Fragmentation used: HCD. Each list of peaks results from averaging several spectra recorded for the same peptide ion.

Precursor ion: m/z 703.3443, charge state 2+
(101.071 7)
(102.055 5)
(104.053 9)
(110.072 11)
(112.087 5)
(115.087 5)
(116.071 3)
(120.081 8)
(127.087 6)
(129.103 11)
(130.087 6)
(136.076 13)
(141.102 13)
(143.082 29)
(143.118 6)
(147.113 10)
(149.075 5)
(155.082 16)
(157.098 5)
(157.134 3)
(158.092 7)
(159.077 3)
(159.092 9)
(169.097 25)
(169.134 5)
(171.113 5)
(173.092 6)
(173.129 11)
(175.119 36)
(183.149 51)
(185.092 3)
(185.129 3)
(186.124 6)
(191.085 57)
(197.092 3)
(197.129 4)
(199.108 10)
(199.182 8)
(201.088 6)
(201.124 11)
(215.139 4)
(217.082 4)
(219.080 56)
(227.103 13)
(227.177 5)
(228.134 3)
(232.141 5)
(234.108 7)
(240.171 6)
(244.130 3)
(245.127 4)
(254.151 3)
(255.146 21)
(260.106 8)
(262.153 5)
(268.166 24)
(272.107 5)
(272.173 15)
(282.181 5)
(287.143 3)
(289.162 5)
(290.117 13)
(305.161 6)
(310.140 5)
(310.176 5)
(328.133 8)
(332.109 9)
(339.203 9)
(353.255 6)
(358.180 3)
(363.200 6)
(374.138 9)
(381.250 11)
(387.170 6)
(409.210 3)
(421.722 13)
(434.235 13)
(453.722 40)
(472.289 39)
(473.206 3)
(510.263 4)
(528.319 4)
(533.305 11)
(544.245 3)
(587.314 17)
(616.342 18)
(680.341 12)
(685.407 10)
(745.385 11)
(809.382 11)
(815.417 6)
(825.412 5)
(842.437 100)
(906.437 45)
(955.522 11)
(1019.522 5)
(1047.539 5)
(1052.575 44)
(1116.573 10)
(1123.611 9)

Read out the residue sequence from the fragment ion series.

The precursor sits at m/z 703.3443 with charge 2+, so the neutral mass is 1404.674 Da.

y series | from C-terminus | start H2O + H+ (19.018):
y1 175.119: +156.101 = R
y2 262.153: +87.034 = S
y3 363.200: +101.047 = T
y4 434.235: +71.035 = A
y5 533.305: +99.070 = V
y6 680.341: +147.036 = M(+15.99)
y7 809.382: +129.041 = E
y8 906.437: +97.055 = P
y9 1019.522: +113.085 = L/I
y10 1116.573: +97.051 = P
Mass difference, last y ion to MH+: 289.11 = a gap that could be C + W

From the N-terminus, the b series, with one proton (1.007) as its origin:
b2 219.080: +218.073 = a gap that could be A + M(+15.99), or M + S
b3 290.117: +71.037 = A
b4 387.170: +97.053 = P

Sequence with mass gaps: <218.073>APLPEM(+15.99)VATSR. Read L as L or I.

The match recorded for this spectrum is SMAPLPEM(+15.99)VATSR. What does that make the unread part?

- SM: calculated 218.073, observed 218.073
Total: 1404.674 Da calculated, 1404.674 Da from the precursor.

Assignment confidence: confident, 99%
Explained peaks:
y8-CH4SO+ 842.437
a2+ 191.085
b2+ 219.080
y8+ 906.437
y10-CH4SO+ 1052.575
y8++ 453.722
y1+ 175.119
y6-CH4SO+ 616.342
y4+ 434.235
y8-CH4SO++ 421.722
b3+ 290.117
y6+ 680.341
y5+ 533.305
y9-CH4SO+ 955.522
y7+ 809.382
y7-CH4SO+ 745.385
y10+ 1116.573
y11-CH4SO+ 1123.611
int. PEM(+15.99) 374.138
imm M 104.053
y1-NH3+ 158.092
b4+ 387.170
y3+ 363.200
b3-H2O+ 272.107
imm E 102.055
y2+ 262.153
int. APL 282.181
y9+ 1019.522
imm R-NH3 112.087
y2-NH3+ 245.127
y9++ 510.263
int. PEM(+15.99)V 473.206
int. PEM(+15.99)VA 544.245